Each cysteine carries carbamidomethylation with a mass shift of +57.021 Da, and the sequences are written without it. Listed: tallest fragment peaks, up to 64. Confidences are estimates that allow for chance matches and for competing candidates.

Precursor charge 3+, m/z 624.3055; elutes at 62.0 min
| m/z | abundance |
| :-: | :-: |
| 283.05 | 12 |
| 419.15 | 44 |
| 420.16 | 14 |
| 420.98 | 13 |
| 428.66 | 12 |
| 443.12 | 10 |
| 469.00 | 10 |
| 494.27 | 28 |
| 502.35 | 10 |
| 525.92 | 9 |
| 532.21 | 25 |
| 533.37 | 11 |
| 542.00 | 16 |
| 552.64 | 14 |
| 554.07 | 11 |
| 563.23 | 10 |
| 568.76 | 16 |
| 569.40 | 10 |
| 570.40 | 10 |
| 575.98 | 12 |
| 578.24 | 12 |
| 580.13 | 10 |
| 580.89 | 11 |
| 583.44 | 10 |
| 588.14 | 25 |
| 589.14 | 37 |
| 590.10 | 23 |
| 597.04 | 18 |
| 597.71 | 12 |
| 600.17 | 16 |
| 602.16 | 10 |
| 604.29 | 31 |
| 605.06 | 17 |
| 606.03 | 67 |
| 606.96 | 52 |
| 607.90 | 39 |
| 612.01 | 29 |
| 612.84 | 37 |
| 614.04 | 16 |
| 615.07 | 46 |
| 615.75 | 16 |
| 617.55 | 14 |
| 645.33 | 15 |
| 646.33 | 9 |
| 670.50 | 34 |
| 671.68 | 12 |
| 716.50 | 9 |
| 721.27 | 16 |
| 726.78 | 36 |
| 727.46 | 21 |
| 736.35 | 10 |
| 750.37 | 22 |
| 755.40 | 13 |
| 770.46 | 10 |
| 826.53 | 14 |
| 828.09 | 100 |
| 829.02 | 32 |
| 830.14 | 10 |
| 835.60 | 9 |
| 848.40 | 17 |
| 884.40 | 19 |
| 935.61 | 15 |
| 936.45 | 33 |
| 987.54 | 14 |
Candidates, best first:
1. LGM[Oxidation]GTNMYPSSALLGQSK, tentative, 55%
2. LGMGTNM[Oxidation]YPSSALLGQSK, doubtful, 35%
The doubt is over which residue is modified.
Observed mass: 1869.895 Da
Fragment matches, assuming the first:
m/z 419.15: y4+
m/z 726.78: b14++
m/z 670.50: b13++
m/z 494.27: y10++
m/z 532.21: y5+
m/z 884.40: b8+
m/z 721.27: b7+
m/z 645.33: y6+
m/z 420.16: y4+ iso1
m/z 987.54: y10+
m/z 755.40: b15++
m/z 575.98: y11++
m/z 578.24: b11++
m/z 533.37: y5+ iso1
m/z 716.50: y7+

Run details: Protease for the digest: trypsin. The spectra were recorded with CID fragmentation. Fragment tolerance: 0.5 m/z.